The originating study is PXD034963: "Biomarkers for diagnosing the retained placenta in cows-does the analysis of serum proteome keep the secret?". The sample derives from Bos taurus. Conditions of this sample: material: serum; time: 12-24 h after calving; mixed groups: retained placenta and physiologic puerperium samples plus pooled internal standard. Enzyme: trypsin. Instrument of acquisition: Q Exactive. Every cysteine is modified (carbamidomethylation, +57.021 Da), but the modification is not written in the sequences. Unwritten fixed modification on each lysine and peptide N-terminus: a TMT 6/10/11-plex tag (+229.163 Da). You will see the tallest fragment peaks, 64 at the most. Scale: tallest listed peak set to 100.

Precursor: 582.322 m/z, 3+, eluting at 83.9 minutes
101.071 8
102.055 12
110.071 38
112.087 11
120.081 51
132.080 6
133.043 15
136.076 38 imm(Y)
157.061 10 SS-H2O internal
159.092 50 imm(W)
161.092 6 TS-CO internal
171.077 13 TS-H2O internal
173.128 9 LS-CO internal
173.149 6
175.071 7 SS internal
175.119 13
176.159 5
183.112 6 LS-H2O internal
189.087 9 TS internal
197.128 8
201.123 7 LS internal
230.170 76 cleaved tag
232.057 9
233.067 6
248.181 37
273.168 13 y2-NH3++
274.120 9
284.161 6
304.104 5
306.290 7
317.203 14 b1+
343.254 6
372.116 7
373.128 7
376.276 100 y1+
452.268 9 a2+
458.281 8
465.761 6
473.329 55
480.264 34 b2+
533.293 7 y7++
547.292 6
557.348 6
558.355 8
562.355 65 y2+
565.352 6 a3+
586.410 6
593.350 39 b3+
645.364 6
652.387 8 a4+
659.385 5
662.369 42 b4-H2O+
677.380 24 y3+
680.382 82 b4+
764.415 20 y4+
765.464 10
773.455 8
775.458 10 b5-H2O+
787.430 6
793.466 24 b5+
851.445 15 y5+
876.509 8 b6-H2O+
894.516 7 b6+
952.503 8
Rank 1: SYLSLTSSDWK (very high)
Mods: only the fixed ones | Matched intensity: 65% | Peptide ends: one end was not made by the enzyme | Stretches of unproven order: none